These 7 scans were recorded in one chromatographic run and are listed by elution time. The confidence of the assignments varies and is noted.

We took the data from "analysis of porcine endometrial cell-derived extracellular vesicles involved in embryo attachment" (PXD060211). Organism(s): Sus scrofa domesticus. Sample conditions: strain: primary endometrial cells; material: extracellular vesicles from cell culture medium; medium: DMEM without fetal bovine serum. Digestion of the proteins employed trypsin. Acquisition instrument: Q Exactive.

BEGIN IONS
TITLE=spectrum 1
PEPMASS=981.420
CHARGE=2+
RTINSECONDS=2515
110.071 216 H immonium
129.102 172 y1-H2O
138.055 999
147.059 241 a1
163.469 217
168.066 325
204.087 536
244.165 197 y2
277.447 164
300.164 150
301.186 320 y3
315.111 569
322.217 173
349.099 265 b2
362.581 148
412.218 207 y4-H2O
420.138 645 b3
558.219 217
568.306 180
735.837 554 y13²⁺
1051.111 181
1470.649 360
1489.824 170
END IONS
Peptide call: C[+71.0371]C[+71.0371]AAPDHEAC[+71.0371]FAVEGPK selected as M+1
Conf.: high
Precursor neutral mass: 1960.825 Da (M+1 peak)

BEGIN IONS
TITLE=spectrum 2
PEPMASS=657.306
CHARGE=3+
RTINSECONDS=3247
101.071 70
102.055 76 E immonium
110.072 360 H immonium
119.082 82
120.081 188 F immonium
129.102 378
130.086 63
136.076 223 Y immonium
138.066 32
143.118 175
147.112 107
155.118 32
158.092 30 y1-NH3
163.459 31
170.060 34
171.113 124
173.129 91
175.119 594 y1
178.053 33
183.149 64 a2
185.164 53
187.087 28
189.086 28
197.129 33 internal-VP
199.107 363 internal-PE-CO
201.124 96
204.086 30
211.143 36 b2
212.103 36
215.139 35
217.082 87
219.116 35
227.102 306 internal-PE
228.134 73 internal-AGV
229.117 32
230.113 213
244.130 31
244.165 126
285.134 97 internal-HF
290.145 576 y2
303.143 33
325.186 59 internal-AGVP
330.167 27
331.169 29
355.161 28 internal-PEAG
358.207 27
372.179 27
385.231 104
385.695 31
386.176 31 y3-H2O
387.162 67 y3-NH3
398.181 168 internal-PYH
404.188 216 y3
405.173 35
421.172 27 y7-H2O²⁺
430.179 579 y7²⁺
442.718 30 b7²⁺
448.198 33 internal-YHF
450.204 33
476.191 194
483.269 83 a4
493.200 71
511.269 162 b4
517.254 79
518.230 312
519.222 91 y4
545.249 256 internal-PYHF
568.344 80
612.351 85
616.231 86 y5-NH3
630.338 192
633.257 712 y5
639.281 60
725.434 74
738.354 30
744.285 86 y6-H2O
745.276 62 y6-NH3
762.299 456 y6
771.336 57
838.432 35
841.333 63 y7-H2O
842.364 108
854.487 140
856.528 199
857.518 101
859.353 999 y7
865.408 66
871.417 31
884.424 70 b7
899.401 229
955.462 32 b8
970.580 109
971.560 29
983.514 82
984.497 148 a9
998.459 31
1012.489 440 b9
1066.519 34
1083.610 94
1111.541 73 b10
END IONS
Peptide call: IPYHFPEAGVPENN[Deamidated]NDR
Conf.: low
Competing matches: IPYHFPEAGVPEN[Deamidated]NNDR (low); IPYHFPEAGVPENNN[Deamidated]DR (very low)
Precursor neutral mass: 1968.896 Da

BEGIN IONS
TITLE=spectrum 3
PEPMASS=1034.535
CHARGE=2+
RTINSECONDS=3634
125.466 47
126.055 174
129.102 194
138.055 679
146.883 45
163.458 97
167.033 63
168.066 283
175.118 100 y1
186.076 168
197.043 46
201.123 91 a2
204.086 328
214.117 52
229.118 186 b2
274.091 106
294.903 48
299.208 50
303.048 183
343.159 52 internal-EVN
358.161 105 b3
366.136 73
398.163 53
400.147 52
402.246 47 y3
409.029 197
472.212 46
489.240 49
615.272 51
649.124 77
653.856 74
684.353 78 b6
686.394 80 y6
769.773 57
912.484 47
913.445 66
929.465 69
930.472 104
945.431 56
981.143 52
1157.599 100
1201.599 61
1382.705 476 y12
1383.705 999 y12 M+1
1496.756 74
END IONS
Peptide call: VEEVNLPENINEGQVQVR selected as M+2
Conf.: low
Competing matches: VEEVNLPENIN[Deamidated]EGQVQVR selected as M+1 (very low); VEEVNLPEN[Deamidated]INEGQVQVR selected as M+1 (very low)
Precursor neutral mass: 2067.055 Da (M+2 peak)

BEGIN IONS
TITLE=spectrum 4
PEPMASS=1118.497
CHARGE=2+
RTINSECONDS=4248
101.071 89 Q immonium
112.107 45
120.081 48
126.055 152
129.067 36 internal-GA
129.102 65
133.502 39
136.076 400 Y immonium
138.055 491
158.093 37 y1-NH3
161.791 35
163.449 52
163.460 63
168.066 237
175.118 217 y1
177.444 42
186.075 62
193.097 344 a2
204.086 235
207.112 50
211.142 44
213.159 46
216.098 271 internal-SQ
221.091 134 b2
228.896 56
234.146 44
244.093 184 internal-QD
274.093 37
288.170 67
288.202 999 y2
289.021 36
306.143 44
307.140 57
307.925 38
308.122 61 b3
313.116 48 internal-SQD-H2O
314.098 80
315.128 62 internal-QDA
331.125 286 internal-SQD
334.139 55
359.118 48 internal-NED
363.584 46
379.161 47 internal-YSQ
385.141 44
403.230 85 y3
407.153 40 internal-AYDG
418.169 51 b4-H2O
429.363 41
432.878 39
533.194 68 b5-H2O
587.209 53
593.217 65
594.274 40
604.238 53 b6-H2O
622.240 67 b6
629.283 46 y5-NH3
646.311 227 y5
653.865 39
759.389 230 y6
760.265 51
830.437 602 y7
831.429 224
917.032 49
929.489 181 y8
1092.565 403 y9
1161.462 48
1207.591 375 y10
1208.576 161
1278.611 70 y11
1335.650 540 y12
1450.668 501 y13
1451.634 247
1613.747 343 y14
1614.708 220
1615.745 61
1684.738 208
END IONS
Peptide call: GYSQDAYDGADYVALNEDLR selected as M+1
Conf.: very high
Cleavages seen: 15 of 19; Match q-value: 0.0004; Precursor neutral mass: 2234.979 Da (M+1 peak)

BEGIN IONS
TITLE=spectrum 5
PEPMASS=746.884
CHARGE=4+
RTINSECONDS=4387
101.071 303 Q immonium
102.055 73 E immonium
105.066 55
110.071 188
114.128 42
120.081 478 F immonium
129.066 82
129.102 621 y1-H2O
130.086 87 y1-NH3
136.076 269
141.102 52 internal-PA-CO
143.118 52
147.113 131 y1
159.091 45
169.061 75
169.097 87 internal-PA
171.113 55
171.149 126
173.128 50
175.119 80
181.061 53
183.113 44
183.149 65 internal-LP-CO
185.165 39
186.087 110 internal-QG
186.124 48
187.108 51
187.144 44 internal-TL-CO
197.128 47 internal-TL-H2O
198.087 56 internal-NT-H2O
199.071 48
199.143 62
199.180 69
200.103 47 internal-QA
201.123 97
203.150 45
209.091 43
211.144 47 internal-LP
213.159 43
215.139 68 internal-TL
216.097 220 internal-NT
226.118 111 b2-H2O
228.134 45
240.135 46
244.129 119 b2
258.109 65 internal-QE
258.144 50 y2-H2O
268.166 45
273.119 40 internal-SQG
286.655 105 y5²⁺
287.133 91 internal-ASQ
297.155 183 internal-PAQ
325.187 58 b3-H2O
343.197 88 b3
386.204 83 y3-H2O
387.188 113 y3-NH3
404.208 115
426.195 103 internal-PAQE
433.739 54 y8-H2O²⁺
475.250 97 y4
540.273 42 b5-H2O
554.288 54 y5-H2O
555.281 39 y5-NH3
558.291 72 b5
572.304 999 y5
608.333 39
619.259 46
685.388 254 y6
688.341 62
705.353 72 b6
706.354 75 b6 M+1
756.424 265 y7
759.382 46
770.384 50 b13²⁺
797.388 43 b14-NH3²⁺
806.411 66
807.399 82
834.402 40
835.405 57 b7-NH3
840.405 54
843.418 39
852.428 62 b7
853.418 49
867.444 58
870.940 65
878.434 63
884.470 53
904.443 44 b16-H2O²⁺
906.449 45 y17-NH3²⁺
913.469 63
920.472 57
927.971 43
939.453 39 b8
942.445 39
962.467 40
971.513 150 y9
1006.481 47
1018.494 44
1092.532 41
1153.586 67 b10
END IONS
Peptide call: DKVNTFFSTLKEEASQGQSQALPAQEK selected as M+3
Conf.: moderate
Competing matches: DKVNTFFSTLKEEASQ[Deamidated]GQSQALPAQEK selected as M+2 (very low)
Precursor neutral mass: 2983.507 Da (M+3 peak)

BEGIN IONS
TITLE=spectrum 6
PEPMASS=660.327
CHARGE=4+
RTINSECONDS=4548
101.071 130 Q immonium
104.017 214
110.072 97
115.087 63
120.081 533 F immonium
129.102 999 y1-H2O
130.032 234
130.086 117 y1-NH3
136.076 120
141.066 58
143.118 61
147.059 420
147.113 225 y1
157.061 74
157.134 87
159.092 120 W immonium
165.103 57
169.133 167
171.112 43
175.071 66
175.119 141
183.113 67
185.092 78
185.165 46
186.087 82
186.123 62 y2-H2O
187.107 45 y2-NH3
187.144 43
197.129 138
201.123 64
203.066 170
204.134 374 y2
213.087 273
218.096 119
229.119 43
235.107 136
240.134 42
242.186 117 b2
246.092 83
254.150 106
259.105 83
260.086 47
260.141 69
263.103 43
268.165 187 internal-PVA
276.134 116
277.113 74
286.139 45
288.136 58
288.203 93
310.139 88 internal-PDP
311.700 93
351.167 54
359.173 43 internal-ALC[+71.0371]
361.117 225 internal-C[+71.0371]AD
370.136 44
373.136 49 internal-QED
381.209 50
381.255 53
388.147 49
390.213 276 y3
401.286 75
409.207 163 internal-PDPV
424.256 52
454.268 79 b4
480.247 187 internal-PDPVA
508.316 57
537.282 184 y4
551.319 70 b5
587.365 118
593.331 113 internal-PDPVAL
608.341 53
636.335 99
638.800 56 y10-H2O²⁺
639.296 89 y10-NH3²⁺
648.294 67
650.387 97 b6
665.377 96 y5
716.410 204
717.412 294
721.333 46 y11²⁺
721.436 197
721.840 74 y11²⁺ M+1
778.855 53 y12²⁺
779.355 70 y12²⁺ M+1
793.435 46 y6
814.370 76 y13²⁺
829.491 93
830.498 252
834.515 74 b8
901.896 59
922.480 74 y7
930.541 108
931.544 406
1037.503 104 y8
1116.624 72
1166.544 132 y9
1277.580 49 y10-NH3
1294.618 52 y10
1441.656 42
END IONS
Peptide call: LKPDPVALC[+71.0371]ADFQEDEQKFWGK selected as M+3
Conf.: high
Precursor neutral mass: 2637.279 Da (M+3 peak)

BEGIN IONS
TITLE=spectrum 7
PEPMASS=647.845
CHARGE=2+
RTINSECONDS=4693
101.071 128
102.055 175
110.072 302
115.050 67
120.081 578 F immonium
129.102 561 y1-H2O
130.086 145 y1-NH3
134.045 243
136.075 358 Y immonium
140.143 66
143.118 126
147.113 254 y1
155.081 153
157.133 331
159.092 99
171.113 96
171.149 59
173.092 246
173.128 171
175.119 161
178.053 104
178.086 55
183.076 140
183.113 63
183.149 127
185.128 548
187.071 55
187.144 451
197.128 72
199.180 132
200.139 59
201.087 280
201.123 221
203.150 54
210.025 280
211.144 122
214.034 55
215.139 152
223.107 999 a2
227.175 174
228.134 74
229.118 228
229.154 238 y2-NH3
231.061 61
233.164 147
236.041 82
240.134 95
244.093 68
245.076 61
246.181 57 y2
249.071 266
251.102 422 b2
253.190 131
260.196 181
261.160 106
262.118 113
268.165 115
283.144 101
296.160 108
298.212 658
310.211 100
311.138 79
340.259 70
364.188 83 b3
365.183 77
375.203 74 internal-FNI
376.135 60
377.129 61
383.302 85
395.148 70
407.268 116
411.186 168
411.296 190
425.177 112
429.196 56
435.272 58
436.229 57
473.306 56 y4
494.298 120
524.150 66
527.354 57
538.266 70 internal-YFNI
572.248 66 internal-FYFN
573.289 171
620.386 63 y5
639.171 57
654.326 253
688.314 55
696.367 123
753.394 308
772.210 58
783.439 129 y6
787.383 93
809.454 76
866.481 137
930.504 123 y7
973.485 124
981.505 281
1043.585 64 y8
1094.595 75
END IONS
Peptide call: SYLFYFNIVK selected as M+1
Conf.: high
Cleavages seen: 7 of 9; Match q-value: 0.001; Precursor neutral mass: 1293.675 Da (M+1 peak)